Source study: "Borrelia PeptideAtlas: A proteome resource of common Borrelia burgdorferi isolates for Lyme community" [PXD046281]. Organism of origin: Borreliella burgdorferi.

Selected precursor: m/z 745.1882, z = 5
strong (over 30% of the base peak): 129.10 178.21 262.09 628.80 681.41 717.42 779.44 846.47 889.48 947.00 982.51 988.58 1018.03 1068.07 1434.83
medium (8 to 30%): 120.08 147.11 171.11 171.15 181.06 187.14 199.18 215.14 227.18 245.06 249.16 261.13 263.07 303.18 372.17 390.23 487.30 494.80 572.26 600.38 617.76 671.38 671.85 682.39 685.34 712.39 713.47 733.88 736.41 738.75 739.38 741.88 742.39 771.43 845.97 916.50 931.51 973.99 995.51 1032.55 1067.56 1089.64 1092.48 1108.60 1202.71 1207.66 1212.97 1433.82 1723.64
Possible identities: unassigned
Neutral mass: 3720.905 Da